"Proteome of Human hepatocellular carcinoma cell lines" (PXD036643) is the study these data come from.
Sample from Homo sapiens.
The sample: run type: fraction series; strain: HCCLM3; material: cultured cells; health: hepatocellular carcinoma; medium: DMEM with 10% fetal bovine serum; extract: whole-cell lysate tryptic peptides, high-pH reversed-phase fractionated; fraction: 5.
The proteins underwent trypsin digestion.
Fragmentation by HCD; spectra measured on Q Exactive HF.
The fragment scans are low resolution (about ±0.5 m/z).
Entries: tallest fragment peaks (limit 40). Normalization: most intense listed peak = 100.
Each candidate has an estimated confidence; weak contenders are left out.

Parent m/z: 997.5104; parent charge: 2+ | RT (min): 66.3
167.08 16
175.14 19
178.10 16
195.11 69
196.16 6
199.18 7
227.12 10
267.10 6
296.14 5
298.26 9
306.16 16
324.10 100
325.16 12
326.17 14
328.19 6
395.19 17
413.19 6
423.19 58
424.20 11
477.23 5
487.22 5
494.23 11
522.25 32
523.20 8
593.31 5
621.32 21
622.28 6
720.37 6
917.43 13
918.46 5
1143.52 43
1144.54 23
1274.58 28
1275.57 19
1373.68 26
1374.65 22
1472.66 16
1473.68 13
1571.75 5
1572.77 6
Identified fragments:
- 175.14: y1 +R
- 917.43: y7
- 1143.52: y9 +PE
- 1274.58: y10 +M
- 1373.68: y11 +V
- 1472.66: y12 +V
- 1571.75: y13 +V
- 195.11: b2 +GH
- 324.10: b3 +E
- 423.19: b4 +V
- 522.25: b5 +V
- 621.32: b6 +V
- 720.37: b7 +V
- 306.16: b3-H2O
- 167.08: a2
- 296.14: a3
- 395.19: a4
- 494.23: a5
- 593.31: a6
- 424.20: b4 13C
- 523.20: b5 13C
- 622.28: b6 13C
- 918.46: y7 13C
- 1144.54: y9 13C
- 1275.57: y10 13C
- 1374.65: y11 13C
- 1473.68: y12 13C
- 1572.77: y13 13C
Best candidate: GHEVVVVMPEVSWQLER, very strong
Molecular formula: C89H140N24O26S | Theoretical neutral mass: 1993.0091 Da | Share of listed intensity explained: 86% | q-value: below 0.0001 | Protein match: UDP-glucuronosyltransferase 1A10 (UGT1A10, Q9HAW8) | Protein positions: 52-68 | Taxon: Homo sapiens | Order not fixed by the main ion series: G1-H2, P9-E10, V11-E16